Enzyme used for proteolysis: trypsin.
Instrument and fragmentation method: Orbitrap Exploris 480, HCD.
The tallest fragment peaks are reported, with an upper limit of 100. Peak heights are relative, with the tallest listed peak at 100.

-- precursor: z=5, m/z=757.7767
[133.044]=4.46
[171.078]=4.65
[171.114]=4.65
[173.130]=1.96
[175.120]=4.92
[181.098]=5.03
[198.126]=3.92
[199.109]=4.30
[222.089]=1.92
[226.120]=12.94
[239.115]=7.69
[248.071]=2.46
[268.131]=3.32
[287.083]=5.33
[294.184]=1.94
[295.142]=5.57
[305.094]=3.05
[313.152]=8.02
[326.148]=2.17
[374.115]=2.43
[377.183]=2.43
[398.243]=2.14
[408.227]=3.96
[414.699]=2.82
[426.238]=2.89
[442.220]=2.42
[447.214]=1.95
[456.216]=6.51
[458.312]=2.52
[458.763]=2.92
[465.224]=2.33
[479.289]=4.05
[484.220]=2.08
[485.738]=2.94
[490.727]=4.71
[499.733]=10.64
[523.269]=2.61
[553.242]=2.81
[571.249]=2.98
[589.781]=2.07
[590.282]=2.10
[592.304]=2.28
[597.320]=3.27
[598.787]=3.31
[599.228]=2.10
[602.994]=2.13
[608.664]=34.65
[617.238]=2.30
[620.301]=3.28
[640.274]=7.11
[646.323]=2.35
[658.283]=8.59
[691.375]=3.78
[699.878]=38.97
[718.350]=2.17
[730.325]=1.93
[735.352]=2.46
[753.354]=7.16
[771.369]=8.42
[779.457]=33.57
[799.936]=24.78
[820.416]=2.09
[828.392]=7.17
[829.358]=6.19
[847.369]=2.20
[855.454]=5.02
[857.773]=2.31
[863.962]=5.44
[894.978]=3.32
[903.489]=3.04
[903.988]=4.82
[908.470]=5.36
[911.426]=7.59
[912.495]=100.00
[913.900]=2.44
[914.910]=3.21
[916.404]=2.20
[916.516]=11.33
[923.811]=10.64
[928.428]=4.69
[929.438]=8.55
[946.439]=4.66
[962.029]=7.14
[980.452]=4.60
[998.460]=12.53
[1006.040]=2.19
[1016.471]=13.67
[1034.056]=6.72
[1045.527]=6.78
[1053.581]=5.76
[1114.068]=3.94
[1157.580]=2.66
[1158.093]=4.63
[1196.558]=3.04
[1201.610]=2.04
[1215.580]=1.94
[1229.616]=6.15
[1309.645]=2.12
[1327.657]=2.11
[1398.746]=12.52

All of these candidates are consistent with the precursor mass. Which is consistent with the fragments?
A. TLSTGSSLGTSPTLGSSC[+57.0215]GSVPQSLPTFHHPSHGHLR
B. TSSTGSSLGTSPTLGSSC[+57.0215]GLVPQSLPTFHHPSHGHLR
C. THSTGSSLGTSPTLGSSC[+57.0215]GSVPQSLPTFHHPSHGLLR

It is C, THSTGSSLGTSPTLGSSC[+57.0215]GSVPQSLPTFHHPSHGLLR.

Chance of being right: 0.99
Labelled peaks: 912.495 [y16++] | 699.878 [y12++] | 608.664 [y16+++] | 779.457 [y7] | 799.936 [y14++] | 1016.471 [b11] | 226.120 [int(PQ)] | 998.460 [b11-H2O] | 1398.746 [y12] | 916.516 [y8] | 499.733 [b11-H2O++] | 923.811 [y26+++] | 658.283 [b7] | 929.438 [b10] | 771.369 [b8] | 313.152 [int(PQS)] | 239.115 [b2] | 911.426 [b10-H2O] | 828.392 [b9] | 753.354 [b8-H2O] | 962.029 [y17++] | 640.274 [b7-H2O] | 1034.056 [y19++] | 456.216 [b10-H2O++] | 1229.616 [y23++] | 1053.581 [y9] | 295.142 [int(PQS-H2O)] | 863.962 [y15++] | 287.083 [int(SC[+57.0215]G-H2O)] | 181.098 [int(PT-H2O)] | 855.454 [y15-NH3++] | 175.120 [y1] | 903.988 [y16-NH3++] | 171.114 [int(LG)] | 133.044 [C(cam) immonium] | 199.109 [int(PT)] | 1114.068 [y20++] | 198.126 [int(PQ-CO)] | 598.787 [b13-H2O++] | 620.301 [int(PTFHH)] | 305.094 [int(SC[+57.0215]G)] | 1196.558 [b13-H2O] | 903.489 [y16-H2O++] | 571.249 [b6] | 458.763 [y8++] | 426.238 [int(PQSL)] | 414.699 [b9++] | 553.242 [b6-H2O] | 1157.580 [y21++] | 458.312 [y4] | 248.071 [int(SC[+57.0215])] | 377.183 [b8-H2O++] | 465.224 [b10++] | 857.773 [y24+++] | 326.148 [b3] | 1309.645 [b14-H2O] | 1327.657 [b14] | 484.220 [b5]